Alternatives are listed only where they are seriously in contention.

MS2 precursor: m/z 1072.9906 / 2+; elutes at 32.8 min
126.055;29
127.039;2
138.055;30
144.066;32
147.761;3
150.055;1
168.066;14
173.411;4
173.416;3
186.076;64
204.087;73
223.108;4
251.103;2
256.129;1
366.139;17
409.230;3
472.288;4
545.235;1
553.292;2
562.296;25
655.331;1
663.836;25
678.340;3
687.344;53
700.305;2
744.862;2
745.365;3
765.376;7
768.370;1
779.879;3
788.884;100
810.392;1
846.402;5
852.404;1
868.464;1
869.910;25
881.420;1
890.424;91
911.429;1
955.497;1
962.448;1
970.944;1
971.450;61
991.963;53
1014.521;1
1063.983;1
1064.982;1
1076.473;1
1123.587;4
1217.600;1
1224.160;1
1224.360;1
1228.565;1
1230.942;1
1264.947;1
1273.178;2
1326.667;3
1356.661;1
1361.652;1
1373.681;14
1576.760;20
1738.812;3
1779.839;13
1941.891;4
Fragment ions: 472.288 (y4), 868.464 (y8), 955.497 (y9 +S), 1123.587 (y11 +PA), 562.296 (y11++), 251.103 (b2 +SY), 700.305 (b7), 553.292 (y11-H2O++), 545.235 (b6-H2O), 223.108 (a2), 138.055 (HexNAc fragment), 144.066 (HexNAc fragment), 168.066 (HexNAc-2H2O), 186.076 (HexNAc-H2O), 204.087 (HexNAc), 366.139 (HexHexNAc), 687.344 (Y0++), 788.884 (Y1++), 1373.681 (Y0), 1576.760 (Y1), 256.129 (internal-PAS)
Best candidate: SYPASGHTTPLSR with O-linked sugar of composition HexNAc3Hex1 (+771.291 Da); the site is not settled
Match confidence: 90%
Neutral mass: 2143.967 Da

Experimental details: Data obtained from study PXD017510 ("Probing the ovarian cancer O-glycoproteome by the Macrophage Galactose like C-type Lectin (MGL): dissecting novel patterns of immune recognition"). The material is from Homo sapiens. The sample: strain: OVCAR-3; material: secretome (conditioned culture medium); genotype: COSMC knockout (SimpleCell); medium: RPMI 1640 with 10% fetal calf serum; health: ovarian cancer; extract: VVA lectin weak affinity chromatography Tn-glycopeptide enrichment. Proteins were digested with trypsin. Mass spectrometer: Orbitrap Fusion. Fragmentation method: HCD.